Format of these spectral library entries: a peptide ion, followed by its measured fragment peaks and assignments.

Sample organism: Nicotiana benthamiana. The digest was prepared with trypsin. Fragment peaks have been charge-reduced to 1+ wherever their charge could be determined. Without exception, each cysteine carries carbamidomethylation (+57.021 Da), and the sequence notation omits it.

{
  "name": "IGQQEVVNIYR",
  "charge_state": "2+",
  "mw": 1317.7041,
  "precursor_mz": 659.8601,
  "mz_values": [101.071, 110.071, 129.102, 136.076, 147.113, 157.133, 171.113, 175.119, 186.087, 197.128, 214.155, 215.139, 240.098, 243.133, 251.150, 257.124, 299.171, 313.187, 314.146, 316.198, 338.182, 369.140, 451.266, 565.309, 664.377, 763.445, 877.474, 892.488, 976.523, 1002.536, 1003.525, 1006.485, 1020.546, 1075.590, 1130.595, 1171.579, 1188.602, 1205.626, 1301.693, 1320.675],
  "intensity_values": [50, 14, 14, 10, 9, 7, 12, 24, 14, 8, 7, 16, 11, 7, 9, 7, 26, 8, 8, 8, 19, 8, 10, 34, 83, 74, 8, 90, 8, 19, 19, 9, 100, 15, 60, 8, 18, 47, 17, 30],
  "ion": ["Q immonium", "", "", "Y immonium", "", "", "b(2)+", "y(1)+", "internal GQ", "", "", "", "", "", "", "internal QQ", "b(3)+", "internal VVN", "internal GQQ", "", "y(2)+", "", "y(3)+", "y(4)+", "y(5)+", "y(6)+", "", "y(7)+", "", "y(8)-H2O+", "y(8)-NH3+", "", "y(8)+", "", "y(9)-H2O+", "", "y(10)-NH3+", "y(10)+", "", ""]
}
Reliability: 99%